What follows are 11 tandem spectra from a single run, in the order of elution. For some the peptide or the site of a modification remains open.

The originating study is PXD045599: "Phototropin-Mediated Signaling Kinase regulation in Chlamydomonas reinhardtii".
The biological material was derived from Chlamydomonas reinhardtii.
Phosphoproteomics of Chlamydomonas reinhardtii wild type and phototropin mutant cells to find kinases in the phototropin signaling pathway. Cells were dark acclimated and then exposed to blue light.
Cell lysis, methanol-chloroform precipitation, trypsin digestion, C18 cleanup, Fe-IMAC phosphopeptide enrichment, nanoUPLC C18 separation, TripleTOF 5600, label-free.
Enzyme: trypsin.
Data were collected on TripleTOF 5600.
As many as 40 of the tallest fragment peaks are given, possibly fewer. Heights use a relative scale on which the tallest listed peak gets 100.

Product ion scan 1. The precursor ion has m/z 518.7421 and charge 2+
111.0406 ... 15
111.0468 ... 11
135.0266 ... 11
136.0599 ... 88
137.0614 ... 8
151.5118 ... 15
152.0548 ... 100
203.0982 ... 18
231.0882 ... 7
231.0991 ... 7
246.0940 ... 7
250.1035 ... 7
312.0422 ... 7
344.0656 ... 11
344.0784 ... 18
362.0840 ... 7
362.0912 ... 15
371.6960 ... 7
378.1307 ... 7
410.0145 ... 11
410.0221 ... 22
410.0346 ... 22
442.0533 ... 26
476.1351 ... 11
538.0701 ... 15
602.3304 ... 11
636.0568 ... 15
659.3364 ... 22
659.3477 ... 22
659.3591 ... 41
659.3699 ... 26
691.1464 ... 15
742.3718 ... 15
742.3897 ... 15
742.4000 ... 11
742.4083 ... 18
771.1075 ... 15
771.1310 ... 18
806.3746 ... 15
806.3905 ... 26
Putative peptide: TEM[Oxidation]GGLQER [0.55]
Annotated peaks:
- y5+, 602.3304
- y6+ +G, 659.3477
- y7+ +M[Oxidation], 806.3746
- b2+ +TE, 231.0991
- b3+ +M[Oxidation], 378.1307
- y7-CH4SO+, 742.3897

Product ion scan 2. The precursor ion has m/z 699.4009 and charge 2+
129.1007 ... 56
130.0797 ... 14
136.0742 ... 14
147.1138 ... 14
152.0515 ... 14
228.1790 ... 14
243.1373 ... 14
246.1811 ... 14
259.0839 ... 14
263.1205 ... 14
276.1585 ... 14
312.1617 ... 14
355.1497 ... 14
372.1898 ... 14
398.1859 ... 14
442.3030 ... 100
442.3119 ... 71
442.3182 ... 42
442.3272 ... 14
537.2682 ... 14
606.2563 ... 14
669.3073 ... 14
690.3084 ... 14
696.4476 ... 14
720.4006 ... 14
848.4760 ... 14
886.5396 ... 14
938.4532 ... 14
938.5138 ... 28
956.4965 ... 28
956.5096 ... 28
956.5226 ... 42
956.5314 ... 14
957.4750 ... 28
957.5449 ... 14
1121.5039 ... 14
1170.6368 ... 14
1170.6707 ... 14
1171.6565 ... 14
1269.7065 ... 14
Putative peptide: KVGLNSIEDPVVK [0.80]
Annotated peaks:
- y1+ +K, 147.1138
- y2+ +V, 246.1811
- y4+ +PV, 442.3030
- y11+, 1170.6368
- y12+ +V, 1269.7065
- b9+, 956.5096
- y1-H2O+, 129.1007
- internal GLNS, 372.1898

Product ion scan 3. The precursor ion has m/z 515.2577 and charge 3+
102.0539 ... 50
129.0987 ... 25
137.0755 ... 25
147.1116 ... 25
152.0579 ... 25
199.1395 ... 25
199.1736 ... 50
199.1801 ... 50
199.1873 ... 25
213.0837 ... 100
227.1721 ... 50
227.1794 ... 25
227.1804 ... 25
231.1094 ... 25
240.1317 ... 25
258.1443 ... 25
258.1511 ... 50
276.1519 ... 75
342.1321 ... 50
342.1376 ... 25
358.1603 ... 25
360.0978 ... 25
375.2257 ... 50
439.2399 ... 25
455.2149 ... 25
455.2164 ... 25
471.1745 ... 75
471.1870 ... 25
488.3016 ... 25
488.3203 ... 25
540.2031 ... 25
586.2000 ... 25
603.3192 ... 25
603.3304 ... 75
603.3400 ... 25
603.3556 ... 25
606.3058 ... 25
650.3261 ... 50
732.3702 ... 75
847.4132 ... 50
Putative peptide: LIPDEEDEDLVEK [0.99]
Share of listed intensity explained: 40% | Protein match: Maintenance of Photosystem II under High light 2 C-terminal domain-containing protein (CHLRE_06g256250v5, A8HY43)
Annotated peaks:
- y1+ +K, 147.1116
- y2+ +E, 276.1519
- y3+ +V, 375.2257
- y4+ +L, 488.3016
- y5+ +D, 603.3304
- y6+ +E, 732.3702
- y7+ +D, 847.4132
- b2+ +LI, 227.1721
- y2-H2O+, 258.1443
- a2+, 199.1801
- internal EDL, 358.1603
- internal DED, 360.0978
- E immonium, 102.0539

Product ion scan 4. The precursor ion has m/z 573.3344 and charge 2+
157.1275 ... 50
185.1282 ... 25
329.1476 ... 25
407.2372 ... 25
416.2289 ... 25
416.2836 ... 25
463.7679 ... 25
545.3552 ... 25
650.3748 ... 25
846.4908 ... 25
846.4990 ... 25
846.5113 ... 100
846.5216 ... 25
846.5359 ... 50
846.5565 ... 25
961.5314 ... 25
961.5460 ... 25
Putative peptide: ALDPVYAGLVK [0.85]
Share of listed intensity explained: 36%
Annotated peaks:
- y4+, 416.2836
- y6+ +YA, 650.3748
- y8+ +PV, 846.5113
- y9+ +D, 961.5314
- b2+ +AL, 185.1282

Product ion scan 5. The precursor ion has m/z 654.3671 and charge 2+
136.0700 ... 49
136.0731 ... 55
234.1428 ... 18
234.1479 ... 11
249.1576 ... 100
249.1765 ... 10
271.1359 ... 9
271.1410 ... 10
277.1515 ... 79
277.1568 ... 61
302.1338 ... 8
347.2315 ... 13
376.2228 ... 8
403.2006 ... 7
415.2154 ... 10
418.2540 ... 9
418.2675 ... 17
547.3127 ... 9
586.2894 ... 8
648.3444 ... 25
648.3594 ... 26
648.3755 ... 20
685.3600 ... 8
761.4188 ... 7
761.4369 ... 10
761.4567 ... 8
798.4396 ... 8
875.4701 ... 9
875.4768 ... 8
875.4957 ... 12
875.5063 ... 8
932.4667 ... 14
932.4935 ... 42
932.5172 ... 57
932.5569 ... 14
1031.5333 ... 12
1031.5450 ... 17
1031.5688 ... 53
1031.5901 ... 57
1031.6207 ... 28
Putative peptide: YLVGNITEAISK [0.99]
Share of listed intensity explained: 49% | Protein match: ATP synthase subunit beta, chloroplastic (atpB, P06541)
Annotated peaks:
- y2+ +SK, 234.1428
- y3+ +I, 347.2315
- y4+ +A, 418.2675
- y5+ +E, 547.3127
- y6+ +T, 648.3594
- y7+ +I, 761.4369
- y8+ +N, 875.4768
- y9+ +G, 932.4935
- y10+ +V, 1031.5688
- b2+ +YL, 277.1568
- b3+ +V, 376.2228
- b7+, 761.4188
- a2+, 249.1576
- internal VGN, 271.1410
- internal TEA, 302.1338
- internal ITEA, 415.2154
- Y immonium, 136.0731

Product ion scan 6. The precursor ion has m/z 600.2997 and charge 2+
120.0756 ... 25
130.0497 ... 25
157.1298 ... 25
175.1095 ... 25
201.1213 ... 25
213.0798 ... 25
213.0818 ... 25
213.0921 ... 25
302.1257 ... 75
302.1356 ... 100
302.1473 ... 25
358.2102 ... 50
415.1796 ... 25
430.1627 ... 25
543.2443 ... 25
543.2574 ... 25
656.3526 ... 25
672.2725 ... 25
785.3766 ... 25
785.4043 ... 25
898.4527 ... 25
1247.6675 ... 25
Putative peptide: AIDDGAIEIPDA [0.80]
Annotated peaks:
- y3+ +PDA, 302.1356
- y8+, 785.4043
- b4+, 415.1796
- b6+ +GA, 543.2443
- b8+ +IE, 785.3766
- b9+ +I, 898.4527

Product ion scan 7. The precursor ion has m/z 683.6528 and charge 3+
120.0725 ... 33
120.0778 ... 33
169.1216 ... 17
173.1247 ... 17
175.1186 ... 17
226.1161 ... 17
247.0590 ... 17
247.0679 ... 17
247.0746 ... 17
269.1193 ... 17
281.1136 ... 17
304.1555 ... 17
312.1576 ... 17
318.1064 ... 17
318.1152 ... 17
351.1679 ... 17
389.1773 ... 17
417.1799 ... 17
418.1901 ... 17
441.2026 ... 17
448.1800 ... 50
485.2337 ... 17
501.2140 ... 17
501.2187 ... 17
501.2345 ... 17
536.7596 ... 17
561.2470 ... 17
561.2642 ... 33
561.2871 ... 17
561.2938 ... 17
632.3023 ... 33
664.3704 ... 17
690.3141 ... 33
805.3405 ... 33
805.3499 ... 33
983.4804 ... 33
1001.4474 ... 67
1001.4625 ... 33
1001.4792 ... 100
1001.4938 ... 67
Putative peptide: MDAVLEGFNAPVDEGAEER [0.99]
Share of listed intensity explained: 31% | Protein match: Uncharacterized protein (CHLRE_05g233050v5, A8JG73)
Annotated peaks:
- y1+ +R, 175.1186
- y2+ +E, 304.1555
- y5+ +GAE, 561.2642
- y6+ +E, 690.3141
- y7+ +D, 805.3405
- y9+ +PV, 1001.4474
- y9++, 501.2345
- y10++ +A, 536.7596
- b2+ +MD, 247.0746
- b3+ +A, 318.1152
- b4+ +V, 417.1799
- internal PVD, 312.1576
- internal PVDE, 441.2026

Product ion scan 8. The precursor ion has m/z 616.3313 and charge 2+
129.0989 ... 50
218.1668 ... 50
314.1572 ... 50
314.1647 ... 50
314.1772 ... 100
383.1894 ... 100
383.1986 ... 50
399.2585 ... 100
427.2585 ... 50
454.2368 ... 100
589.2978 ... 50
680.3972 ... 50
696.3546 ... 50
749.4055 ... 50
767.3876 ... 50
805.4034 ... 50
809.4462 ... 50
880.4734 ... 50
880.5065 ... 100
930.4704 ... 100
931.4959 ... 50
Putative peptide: IAEIPVGEAYLG [0.80]
Annotated peaks:
- y8+, 805.4034
- b3+ +IAE, 314.1772
- b4+ +I, 427.2585
- b7+ +PVG, 680.3972
- b8+ +E, 809.4462
- b9+ +A, 880.4734
- a4+, 399.2585

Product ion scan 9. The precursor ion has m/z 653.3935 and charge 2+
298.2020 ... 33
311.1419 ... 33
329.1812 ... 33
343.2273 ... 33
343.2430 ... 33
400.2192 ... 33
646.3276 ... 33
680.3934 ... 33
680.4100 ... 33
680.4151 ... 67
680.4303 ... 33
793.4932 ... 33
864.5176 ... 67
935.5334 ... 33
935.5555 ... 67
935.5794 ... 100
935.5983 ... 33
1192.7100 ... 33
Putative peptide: LSGIAAIVTYGLK [0.90]
Share of listed intensity explained: 35% | Protein match: Photosystem I reaction center subunit VI, chloroplastic (PSAH, P13352)
Annotated peaks:
- y6+, 680.3934
- y7+ +I, 793.4932
- y8+ +A, 864.5176
- y9+ +A, 935.5555
- y12+ +SGI, 1192.7100
- internal SGIA, 329.1812

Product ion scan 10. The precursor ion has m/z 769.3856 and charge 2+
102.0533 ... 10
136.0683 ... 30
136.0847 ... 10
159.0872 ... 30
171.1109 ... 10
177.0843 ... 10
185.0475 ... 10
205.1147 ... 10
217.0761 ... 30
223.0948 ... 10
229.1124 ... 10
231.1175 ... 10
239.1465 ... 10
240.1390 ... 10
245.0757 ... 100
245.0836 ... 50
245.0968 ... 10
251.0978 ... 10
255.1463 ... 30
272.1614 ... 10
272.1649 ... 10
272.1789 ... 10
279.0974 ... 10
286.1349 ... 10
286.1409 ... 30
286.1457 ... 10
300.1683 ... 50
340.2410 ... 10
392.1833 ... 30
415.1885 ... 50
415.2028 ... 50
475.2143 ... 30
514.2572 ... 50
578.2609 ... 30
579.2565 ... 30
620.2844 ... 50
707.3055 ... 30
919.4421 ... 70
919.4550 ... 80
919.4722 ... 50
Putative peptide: WLEDYLVGLDEVS [0.60]
Annotated peaks:
- y2+ +VS, 205.1147
- b2+ +WL, 300.1683
- b5+ +EDY, 707.3055
- b7+ +LV, 919.4550
- a2+, 272.1789

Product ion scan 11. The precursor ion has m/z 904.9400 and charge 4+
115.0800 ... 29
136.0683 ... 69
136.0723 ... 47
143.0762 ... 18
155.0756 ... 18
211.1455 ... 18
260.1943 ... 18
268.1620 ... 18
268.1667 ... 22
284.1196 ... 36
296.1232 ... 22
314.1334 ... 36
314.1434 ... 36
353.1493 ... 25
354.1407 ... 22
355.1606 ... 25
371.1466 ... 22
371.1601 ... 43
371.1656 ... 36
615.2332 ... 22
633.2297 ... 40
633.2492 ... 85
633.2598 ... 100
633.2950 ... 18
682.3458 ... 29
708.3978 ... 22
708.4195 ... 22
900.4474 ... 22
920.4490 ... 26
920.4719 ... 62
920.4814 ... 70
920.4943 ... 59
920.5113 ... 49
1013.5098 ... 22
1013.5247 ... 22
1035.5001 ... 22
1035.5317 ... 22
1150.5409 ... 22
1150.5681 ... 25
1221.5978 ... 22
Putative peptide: [Carbamyl]-VNGGPAGEGLDPLYPGESFDPLGLADDPDTFAELK [0.40]
Annotated peaks:
- y2+ +LK, 260.1943
- y6+, 708.3978
- y8+ +PD, 920.4719
- y9+ +D, 1035.5001
- y10+ +D, 1150.5409
- b3+ +[Carbamyl]-VNG, 314.1434
- b4+ +G, 371.1656
- b4-NH3+, 354.1407